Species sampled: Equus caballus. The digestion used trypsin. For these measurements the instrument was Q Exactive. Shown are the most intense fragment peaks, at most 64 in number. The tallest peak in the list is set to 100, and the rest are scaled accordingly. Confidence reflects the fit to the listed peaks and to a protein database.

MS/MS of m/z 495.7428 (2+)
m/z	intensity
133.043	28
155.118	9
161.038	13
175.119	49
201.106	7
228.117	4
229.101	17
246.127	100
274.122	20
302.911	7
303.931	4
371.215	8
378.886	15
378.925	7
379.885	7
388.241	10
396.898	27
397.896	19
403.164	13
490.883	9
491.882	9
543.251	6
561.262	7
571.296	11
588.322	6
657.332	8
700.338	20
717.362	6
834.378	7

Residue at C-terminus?
That is arginine (R).

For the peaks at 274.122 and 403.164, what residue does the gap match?
The peaks are 129.042 apart, matching glutamate (E) with residue mass 129.043.

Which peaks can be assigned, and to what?
175.119: y1 +R
388.241: y3 +GR
588.322: y5 +AE
717.362: y6 +E
274.122: b2 +C[Carbamidomethyl]L
403.164: b3 +E
371.215: y3-NH3
571.296: y5-NH3
700.338: y6-NH3
133.043: a1
246.127: a2

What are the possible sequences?
1. C[Carbamidomethyl]LEAEGRR | almost certain

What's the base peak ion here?
m/z 246.127 represents a2, namely the first 2 residues (CL), charge 1+, minus CO.

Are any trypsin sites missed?
The count is 1, after R7.

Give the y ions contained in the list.
y1, y3, y5 and y6.

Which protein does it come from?
Coagulation factor XII (F12, F7DGR1), residues 189 to 196.